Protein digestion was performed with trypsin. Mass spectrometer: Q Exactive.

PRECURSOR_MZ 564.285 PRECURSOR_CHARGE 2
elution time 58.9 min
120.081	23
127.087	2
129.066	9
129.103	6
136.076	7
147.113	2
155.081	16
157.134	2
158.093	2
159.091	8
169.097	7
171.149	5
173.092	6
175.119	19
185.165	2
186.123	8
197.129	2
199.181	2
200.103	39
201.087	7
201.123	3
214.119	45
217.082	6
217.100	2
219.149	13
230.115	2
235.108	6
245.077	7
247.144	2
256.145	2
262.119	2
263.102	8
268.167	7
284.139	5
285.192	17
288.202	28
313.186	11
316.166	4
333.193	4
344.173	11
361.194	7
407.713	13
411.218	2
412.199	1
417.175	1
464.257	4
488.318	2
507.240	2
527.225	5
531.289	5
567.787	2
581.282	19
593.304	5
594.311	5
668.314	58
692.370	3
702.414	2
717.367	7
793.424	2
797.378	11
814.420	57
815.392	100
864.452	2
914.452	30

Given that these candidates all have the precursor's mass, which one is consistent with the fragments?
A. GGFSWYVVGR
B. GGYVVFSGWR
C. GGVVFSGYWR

Answer: C

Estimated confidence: 0.99
Marked peaks:
imm. F 120.081
imm. Y 136.076
y1-NH3 158.093
imm. W 159.091
y1 175.119
a3 186.123
b3 214.119
FS-H2O internal 217.100
VF-CO internal 219.149
FS internal 235.108
VF internal 247.144
a4 285.192
b4 313.186
y2-NH3 344.173
y2 361.194
y3-NH3 507.240
y4 581.282
y5 668.314
y6-H2O 797.378
y7 914.452
Another precursor seems to contribute: GAALPWQDLR, 2+, precursor 563.80. Ions: b2 129.066, b3 200.103, y2 288.202, y4 531.289, y5 717.367, y6 814.420